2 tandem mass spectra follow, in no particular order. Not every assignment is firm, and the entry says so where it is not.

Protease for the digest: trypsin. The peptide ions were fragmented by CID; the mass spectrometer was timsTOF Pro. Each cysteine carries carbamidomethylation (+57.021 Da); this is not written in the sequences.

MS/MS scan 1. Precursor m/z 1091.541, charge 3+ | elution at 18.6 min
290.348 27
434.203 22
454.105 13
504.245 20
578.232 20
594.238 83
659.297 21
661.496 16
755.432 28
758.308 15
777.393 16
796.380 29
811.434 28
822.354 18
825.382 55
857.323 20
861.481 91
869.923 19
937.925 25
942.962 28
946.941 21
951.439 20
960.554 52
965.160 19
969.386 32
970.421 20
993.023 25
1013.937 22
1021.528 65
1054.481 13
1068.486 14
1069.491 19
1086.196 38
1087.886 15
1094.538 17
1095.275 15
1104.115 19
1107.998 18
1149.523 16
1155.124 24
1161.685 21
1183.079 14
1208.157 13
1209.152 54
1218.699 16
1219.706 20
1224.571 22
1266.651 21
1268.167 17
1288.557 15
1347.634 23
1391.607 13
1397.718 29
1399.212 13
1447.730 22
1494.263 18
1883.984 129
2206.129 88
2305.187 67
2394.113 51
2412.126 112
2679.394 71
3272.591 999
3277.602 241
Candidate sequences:
#1 EYSVDFDIVYGTPDYKYSAVVPVIQYNK (fairly confident)
Explained peaks: {"3272.59": "prec+", "1883.98": "y16+", "2412.13": "b21+", "861.48": "y7+", "594.24": "b5+", "2679.39": "y23+", "1021.53": "y18++", "1209.15": "y21++", "960.55": "y8+", "2394.11": "b21-H2O+", "1397.72": "y24++", "993.02": "y17++", "937.93": "b16-H2O++", "946.94": "b16++", "1266.65": "y22++", "504.25": "int(PDYK)", "965.16": "y25+++", "1094.54": "y19-NH3++", "1288.56": "b11+", "1068.49": "b9+"}

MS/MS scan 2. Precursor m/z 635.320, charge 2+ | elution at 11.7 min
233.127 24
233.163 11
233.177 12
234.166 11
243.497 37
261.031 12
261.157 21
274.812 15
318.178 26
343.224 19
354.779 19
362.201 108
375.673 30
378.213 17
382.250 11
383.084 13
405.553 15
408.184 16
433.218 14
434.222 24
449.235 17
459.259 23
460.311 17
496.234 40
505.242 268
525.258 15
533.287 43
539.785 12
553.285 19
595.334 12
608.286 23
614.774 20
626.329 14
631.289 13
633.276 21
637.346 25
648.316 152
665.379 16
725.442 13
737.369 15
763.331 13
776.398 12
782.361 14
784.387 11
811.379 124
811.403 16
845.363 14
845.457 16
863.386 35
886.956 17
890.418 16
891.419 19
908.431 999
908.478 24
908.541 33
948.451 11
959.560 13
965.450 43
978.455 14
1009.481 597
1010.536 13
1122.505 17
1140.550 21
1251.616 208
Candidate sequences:
#1 FITENEELFK (leaning)
Explained peaks: {"908.43": "y7+", "1009.48": "y8+", "505.24": "y8++", "648.32": "y5-NH3+", "362.20": "b3+", "496.23": "y8-H2O++", "863.39": "b7+", "261.16": "b2+", "891.42": "y7-NH3+", "553.29": "y9-NH3++", "890.42": "y7-H2O+", "845.36": "b7-H2O+", "233.16": "a2+"}